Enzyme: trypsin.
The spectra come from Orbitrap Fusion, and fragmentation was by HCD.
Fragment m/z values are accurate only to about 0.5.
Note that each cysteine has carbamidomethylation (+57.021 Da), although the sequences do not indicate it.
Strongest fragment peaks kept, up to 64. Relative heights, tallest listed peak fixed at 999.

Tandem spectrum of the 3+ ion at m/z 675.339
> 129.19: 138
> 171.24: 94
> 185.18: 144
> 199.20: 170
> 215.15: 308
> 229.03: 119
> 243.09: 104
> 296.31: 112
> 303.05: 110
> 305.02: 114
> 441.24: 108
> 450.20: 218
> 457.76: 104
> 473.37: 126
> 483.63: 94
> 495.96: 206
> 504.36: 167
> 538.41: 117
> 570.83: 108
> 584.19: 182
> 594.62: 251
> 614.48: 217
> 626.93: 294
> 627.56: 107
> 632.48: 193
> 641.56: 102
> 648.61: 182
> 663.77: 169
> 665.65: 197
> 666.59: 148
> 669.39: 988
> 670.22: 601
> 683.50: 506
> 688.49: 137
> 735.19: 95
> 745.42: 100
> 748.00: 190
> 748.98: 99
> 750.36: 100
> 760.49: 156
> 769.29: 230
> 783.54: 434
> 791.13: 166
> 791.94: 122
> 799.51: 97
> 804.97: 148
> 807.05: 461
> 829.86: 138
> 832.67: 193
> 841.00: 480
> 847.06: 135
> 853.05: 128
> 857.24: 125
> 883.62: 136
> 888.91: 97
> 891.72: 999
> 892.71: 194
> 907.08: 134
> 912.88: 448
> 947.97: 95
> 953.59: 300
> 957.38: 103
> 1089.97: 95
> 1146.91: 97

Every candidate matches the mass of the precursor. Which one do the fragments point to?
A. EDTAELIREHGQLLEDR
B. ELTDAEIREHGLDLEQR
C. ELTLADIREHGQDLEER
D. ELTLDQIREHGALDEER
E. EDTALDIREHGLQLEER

(B)
Matching b and y ions: 3 for A, 9 for B, 7 for C, 5 for D and 3 for E.

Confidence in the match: firm
Assignments:
  215.15 a2
  243.09 b2
  303.05 y2
  441.24 b4-H2O
  632.48 y16³⁺
  669.39 precursor-H2O³⁺
  683.50 y11²⁺
  748.00 y12²⁺
  783.54 y13²⁺
  841.00 y14²⁺
  891.72 y15²⁺
  947.97 y16²⁺